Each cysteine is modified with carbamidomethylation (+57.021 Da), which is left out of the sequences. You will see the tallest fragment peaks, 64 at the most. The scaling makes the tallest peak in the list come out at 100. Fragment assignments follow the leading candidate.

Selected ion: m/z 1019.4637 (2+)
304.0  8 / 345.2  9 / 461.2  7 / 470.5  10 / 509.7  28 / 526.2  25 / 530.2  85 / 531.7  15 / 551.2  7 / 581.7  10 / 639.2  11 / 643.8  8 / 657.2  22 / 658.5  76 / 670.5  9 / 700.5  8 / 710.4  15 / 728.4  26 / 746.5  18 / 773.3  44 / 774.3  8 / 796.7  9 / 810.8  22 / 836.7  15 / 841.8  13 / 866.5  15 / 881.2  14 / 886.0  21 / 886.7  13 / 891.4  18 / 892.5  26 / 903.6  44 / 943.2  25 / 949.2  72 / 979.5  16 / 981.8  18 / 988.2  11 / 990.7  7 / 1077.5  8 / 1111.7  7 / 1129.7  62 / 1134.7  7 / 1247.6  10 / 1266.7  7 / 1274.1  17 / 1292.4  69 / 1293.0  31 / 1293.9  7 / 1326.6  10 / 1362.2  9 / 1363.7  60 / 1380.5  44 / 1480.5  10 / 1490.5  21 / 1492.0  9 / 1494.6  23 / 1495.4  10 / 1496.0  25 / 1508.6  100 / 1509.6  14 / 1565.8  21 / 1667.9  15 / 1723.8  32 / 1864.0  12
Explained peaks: 304.0 is y2; 526.2 is b6-H2O; 530.2 is y4; 657.2 is b7-H2O; 658.5 is y6; 728.4 is b8-H2O; 746.5 is b8; 773.3 is y7; 774.3 is y7 isotope; 891.4 is b9-H2O; 1111.7 is y10-H2O; 1129.7 is y10; 1134.7 is b11-H2O; 1247.6 is b12-H2O; 1292.4 is y11; 1363.7 is y12; 1380.5 is b13; 1490.5 is b15-H2O; 1494.6 is y13; 1508.6 is b15; 1509.6 is b15 isotope; 1565.8 is y14; 1723.8 is y16; 1864.0 is b18
Suggested sequence: [Acetyl]-SGKGTAMAYDQIDGAPEER (confidence 85%); anything else (confidence 15%)
Chemical formula: C84H132N24O33S
Calculated monoisotopic mass: 2036.9109 Da
Mass error: +0.9 ppm
Explained intensity: 56%
Source protein: Elongation factor Tu (tuf, P33166)
Protein's organism: Bacillus subtilis
Order not fixed by the main ion series: S1-K3, G4-T5, D10-I12, G14-A15, P16-E17

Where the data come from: Sample species: Bacillus subtilis subsp. subtilis str. 168. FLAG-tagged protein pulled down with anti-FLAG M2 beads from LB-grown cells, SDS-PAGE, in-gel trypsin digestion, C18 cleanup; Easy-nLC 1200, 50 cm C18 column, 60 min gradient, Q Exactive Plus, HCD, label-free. Recorded for this sample: strain: 168; material: cells; medium: LB; extract: anti-FLAG affinity pull-down, in-gel tryptic digest. Digest: trypsin. Acquisition instrument: Q Exactive Plus. Expect fragment mass errors of up to 0.5 m/z.